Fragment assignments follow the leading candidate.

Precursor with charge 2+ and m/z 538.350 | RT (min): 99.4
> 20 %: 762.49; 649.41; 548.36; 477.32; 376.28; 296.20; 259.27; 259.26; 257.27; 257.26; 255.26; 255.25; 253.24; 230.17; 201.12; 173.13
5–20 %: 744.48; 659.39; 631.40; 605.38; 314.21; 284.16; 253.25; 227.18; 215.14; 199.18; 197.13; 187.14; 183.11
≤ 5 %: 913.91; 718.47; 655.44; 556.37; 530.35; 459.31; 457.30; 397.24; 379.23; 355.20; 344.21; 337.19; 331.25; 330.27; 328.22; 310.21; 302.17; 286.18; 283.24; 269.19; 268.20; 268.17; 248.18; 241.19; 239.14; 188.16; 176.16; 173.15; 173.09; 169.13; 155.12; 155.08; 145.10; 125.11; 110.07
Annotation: {"internal TA-CO": 145.10, "internal TA-H2O": 155.08, "internal TA": 173.09, "a2": 173.13, "b2-H2O": 183.11, "internal LT-CO": 187.14, "internal LT-H2O": 197.13, "internal IL-CO": 199.18, "b2": 201.12, "internal LT": 215.14, "internal IL": 227.18, "intact tag": 230.17, "internal LTA-H2O": 268.17, "internal LTA": 286.18, "b3-H2O": 296.20, "internal ILT-H2O": 310.21, "b3": 314.21, "internal ILT": 328.22, "y1": 376.28, "y2-H2O": 459.31, "y2": 477.32, "y3-H2O": 530.35, "y3": 548.36, "y4-H2O": 631.40, "y4": 649.41, "y5-H2O": 744.48, "y5": 762.49}
Top candidate: LSILTATK(tmt)
Certainty: 0.99
Modifications: a TMT 6/10/11-plex tag on K8; Theoretical neutral mass: 1074.6852 Da; Intensity explained: 64%; Backbone bonds with an ion: 6 of 7; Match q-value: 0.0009; From protein: Vitellogenin domain-containing protein (MGAL_10B068583, A0A8B6DJL7); Position in protein: 1216-1223; Stretches of unproven order: L1-S2

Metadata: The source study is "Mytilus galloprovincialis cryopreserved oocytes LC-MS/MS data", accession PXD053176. The sample material stems from Mytilus galloprovincialis. The sample: material: oocytes; multiplexed conditions: seawater control, DMSO 1.5 M, ethylene glycol 1.5 M, each cryoprotectant with flash freezing or monitored slow freezing; fraction: 6. Digestion protease: trypsin. Instrument = LTQ Orbitrap Elite.